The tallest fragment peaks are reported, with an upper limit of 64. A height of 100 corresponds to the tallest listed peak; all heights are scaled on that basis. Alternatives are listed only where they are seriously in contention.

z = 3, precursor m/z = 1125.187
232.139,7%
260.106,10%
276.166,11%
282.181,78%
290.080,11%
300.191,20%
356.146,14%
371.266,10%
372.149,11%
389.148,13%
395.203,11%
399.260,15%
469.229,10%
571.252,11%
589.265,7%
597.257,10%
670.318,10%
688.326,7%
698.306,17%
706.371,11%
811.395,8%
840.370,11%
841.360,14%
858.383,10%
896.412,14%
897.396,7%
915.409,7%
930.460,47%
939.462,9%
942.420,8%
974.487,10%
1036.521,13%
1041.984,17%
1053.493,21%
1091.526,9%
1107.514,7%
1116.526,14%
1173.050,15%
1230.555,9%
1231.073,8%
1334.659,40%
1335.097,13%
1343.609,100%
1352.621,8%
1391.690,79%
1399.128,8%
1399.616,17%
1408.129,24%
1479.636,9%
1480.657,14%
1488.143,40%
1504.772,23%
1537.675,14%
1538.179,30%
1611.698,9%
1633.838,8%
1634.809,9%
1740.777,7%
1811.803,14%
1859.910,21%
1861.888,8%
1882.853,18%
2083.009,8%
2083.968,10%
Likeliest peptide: VTVVC[Carbamidomethyl]EPEDYVTVAAEMQNSDSKDTSLETR, 0.99
Modified residues: carbamidomethylation on C5
Molecular formula: C139H225N37O56S2
Theoretical neutral mass: 3372.5337 Da
Intensity explained: 55%
Cleavages seen: 15 of 29
Neutral mass: 3372.539 Da
Stretches of unproven order: V1-V3, P7-E8, T12-V13, E16-Q18, N19-D21, S22-D24, T25-E28, T29-R30
Identified fragments: 260.11 int(VC[Carbamidomethyl]) | 276.17 y2 | 282.18 b3-H2O | 290.08 int(C[Carbamidomethyl]E) | 300.19 b3 | 356.15 int(EPE) | 371.27 a4 | 389.15 int(VC[Carbamidomethyl]E) | 399.26 b4 | 670.32 b6-H2O | 688.33 b6 | 706.37 y6 | 896.41 b8-H2O | 897.40 y16-H2O++ | 1036.52 y9 | 1041.98 y19++ | 1091.53 y20++ | 1173.05 y21++ | 1230.56 y22++ | 1335.10 y24-NH3++ | 1343.61 y24++ | 1352.62 y12 | 1399.13 y25-H2O++ | 1399.62 y25-NH3++ | 1408.13 y25++ | 1479.64 y26-NH3++ | 1488.14 y26++ | 1537.68 y27++ | 1538.18 y27++ 13C | 1740.78 y15 | 1811.80 y16 | 1882.85 y17
Probably co-isolated: SNTSPEELGPLANQLTSDYGR, 2+, precursor 1125.04. Ions: 232.14 y2 | 395.20 y3 | 597.26 y5 | 698.31 y6 | 811.40 y7 | 858.38 b8 | 915.41 b9 | 1053.49 y9 | 1334.66 y12 | 1391.69 y13 | 1504.77 y14 | 1859.91 y17

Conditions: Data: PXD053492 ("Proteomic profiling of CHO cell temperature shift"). This sample is of Cricetulus griseus origin. Digestion was done with trypsin. Instrument: Orbitrap Eclipse, HCD.